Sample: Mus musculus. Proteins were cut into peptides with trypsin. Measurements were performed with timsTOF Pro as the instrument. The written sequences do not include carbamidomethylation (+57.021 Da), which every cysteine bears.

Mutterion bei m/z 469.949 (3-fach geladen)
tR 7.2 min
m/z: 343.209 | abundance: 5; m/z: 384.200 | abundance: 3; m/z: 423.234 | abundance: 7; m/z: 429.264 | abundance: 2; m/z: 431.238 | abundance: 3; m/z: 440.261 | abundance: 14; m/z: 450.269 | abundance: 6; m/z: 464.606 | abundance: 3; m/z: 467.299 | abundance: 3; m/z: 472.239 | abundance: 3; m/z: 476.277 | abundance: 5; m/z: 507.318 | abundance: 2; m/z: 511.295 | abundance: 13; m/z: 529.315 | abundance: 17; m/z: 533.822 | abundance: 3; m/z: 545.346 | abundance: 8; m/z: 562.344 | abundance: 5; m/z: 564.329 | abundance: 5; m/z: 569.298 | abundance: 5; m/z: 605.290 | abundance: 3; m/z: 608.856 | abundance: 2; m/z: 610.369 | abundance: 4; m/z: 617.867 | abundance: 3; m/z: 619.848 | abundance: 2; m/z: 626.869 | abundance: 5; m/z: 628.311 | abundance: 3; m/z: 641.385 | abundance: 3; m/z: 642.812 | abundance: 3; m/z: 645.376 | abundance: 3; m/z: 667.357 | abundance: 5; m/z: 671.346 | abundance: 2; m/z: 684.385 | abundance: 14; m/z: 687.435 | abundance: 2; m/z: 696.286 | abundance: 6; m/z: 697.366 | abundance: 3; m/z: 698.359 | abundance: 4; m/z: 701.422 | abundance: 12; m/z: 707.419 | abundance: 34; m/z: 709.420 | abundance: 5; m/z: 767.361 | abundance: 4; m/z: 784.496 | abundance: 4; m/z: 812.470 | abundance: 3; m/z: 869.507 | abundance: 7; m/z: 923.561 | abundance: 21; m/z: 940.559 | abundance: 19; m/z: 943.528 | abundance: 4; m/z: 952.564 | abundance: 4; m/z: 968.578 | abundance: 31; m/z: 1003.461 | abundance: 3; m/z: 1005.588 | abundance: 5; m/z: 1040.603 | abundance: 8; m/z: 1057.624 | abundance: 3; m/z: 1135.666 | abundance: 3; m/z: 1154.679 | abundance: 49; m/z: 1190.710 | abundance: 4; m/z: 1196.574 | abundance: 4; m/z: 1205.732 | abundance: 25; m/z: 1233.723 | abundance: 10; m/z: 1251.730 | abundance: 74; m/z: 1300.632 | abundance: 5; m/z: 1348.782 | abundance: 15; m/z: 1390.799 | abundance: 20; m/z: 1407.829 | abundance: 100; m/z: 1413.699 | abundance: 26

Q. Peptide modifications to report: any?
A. No, nothing to report.

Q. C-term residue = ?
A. R (arginine).

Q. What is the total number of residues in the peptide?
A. The peptide has 13 residues.

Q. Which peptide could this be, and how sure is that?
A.
* RPPPPRPVAPPAR - 99%

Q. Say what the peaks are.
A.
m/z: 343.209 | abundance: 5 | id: y3; m/z: 384.200 | abundance: 3 | id: ?; m/z: 423.234 | abundance: 7 | id: y4-NH3; m/z: 429.264 | abundance: 2 | id: ?; m/z: 431.238 | abundance: 3 | id: b4-NH3; m/z: 440.261 | abundance: 14 | id: y4; m/z: 450.269 | abundance: 6 | id: ?; m/z: 464.606 | abundance: 3 | id: ?; m/z: 467.299 | abundance: 3 | id: ?; m/z: 472.239 | abundance: 3 | id: ?; m/z: 476.277 | abundance: 5 | id: b9-NH3(2+); m/z: 507.318 | abundance: 2 | id: ?; m/z: 511.295 | abundance: 13 | id: y5; m/z: 529.315 | abundance: 17 | id: y10(2+); m/z: 533.822 | abundance: 3 | id: ?; m/z: 545.346 | abundance: 8 | id: ?; m/z: 562.344 | abundance: 5 | id: ?; m/z: 564.329 | abundance: 5 | id: ?; m/z: 569.298 | abundance: 5 | id: ?; m/z: 605.290 | abundance: 3 | id: ?; m/z: 608.856 | abundance: 2 | id: b12-NH3(2+); m/z: 610.369 | abundance: 4 | id: y6; m/z: 617.867 | abundance: 3 | id: ?; m/z: 619.848 | abundance: 2 | id: ?; m/z: 626.869 | abundance: 5 | id: ?; m/z: 628.311 | abundance: 3 | id: ?; m/z: 641.385 | abundance: 3 | id: ?; m/z: 642.812 | abundance: 3 | id: ?; m/z: 645.376 | abundance: 3 | id: ?; m/z: 667.357 | abundance: 5 | id: ?; m/z: 671.346 | abundance: 2 | id: ?; m/z: 684.385 | abundance: 14 | id: ?; m/z: 687.435 | abundance: 2 | id: ?; m/z: 696.286 | abundance: 6 | id: ?; m/z: 697.366 | abundance: 3 | id: ?; m/z: 698.359 | abundance: 4 | id: ?; m/z: 701.422 | abundance: 12 | id: b6; m/z: 707.419 | abundance: 34 | id: y7; m/z: 709.420 | abundance: 5 | id: ?; m/z: 767.361 | abundance: 4 | id: ?; m/z: 784.496 | abundance: 4 | id: ?; m/z: 812.470 | abundance: 3 | id: ?; m/z: 869.507 | abundance: 7 | id: ?; m/z: 923.561 | abundance: 21 | id: ?; m/z: 940.559 | abundance: 19 | id: ?; m/z: 943.528 | abundance: 4 | id: ?; m/z: 952.564 | abundance: 4 | id: ?; m/z: 968.578 | abundance: 31 | id: b9; m/z: 1003.461 | abundance: 3 | id: ?; m/z: 1005.588 | abundance: 5 | id: ?; m/z: 1040.603 | abundance: 8 | id: y10-NH3; m/z: 1057.624 | abundance: 3 | id: y10; m/z: 1135.666 | abundance: 3 | id: ?; m/z: 1154.679 | abundance: 49 | id: y11; m/z: 1190.710 | abundance: 4 | id: ?; m/z: 1196.574 | abundance: 4 | id: ?; m/z: 1205.732 | abundance: 25 | id: a12; m/z: 1233.723 | abundance: 10 | id: b12; m/z: 1251.730 | abundance: 74 | id: y12; m/z: 1300.632 | abundance: 5 | id: ?; m/z: 1348.782 | abundance: 15 | id: ?; m/z: 1390.799 | abundance: 20 | id: ?; m/z: 1407.829 | abundance: 100 | id: parent; m/z: 1413.699 | abundance: 26 | id: ?